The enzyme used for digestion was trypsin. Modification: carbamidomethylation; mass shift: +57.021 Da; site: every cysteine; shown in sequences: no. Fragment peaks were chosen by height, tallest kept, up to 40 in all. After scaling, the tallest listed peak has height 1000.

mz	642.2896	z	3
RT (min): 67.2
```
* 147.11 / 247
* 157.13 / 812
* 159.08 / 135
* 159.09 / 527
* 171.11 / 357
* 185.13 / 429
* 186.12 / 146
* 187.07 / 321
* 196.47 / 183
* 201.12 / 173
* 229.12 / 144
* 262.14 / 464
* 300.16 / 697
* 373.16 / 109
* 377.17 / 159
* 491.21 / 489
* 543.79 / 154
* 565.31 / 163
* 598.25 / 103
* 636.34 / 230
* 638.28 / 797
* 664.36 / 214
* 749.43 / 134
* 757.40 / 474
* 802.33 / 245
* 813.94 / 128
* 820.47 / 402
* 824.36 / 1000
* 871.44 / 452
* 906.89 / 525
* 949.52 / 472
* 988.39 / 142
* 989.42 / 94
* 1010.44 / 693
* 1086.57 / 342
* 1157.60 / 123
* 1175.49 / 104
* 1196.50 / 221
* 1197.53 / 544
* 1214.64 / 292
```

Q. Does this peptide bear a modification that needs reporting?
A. Modifications to report: none.

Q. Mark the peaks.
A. 147.11 y1 +K | 262.14 y2 +D | 377.17 y3 +D | 491.21 y4 +N | 638.28 y5 +F | 824.36 y6 +W | 1010.44 y7 +W | 171.11 b2 +IG | 300.16 b3 +E | 159.08 int GE-CO | 186.12 int GK | 187.07 int GE | 373.16 int WW | 159.09 imm W

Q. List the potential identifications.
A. IGEEDGKWWWFNDDK (prob. 0.99)
Probably co-isolated: ALDLGELGAHEALAYNLR [z=3] - 185.13 b2 | 565.31 y4 | 636.34 y5 | 749.43 y6 | 820.47 y7 | 1086.57 y9 | 1214.64 y11